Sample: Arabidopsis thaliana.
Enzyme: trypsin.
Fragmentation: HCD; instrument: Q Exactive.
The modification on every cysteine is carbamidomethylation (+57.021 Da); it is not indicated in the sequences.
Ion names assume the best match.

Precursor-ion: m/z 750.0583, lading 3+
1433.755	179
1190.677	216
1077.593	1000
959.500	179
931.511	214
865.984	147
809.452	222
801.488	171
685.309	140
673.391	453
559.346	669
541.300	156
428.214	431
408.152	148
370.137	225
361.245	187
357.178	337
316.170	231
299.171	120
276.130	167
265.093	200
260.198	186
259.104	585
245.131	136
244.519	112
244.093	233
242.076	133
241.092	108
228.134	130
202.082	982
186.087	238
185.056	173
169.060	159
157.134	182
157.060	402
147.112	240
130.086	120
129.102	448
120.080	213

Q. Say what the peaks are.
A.
147.11: y1
260.20: y2
361.25: y3
559.35: y5
673.39: y6
801.49: y7
1077.59: y9
1190.68: y10
1433.76: y12
809.45: y14^2
865.98: y15^2
931.51: y16^2
202.08: b2
259.10: b3
129.10: y1-H2O
130.09: y1-NH3
185.06: b2-NH3
241.09: b3-H2O
242.08: b3-NH3
370.14: b4-NH3
685.31: b7-NH3
186.09: GQ internal
228.13: IN internal
244.09: NE internal
245.13: ML internal
299.17: AIN internal
316.17: MLA internal
357.18: INE internal
428.21: AINE internal
120.08: imm F

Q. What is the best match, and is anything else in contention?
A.
1. SNGQMLAINEIFEKNPTTIK | secure, 99%

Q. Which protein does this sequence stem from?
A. Large ribosomal subunit protein eL20x (RPL18AC, Q9LUD4), residues 56 to 75 (shared; other genes: 5).

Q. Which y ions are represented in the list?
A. y1, y2, y3, y5, y6, y7, y9, y10, y12, y14, y15 and y16.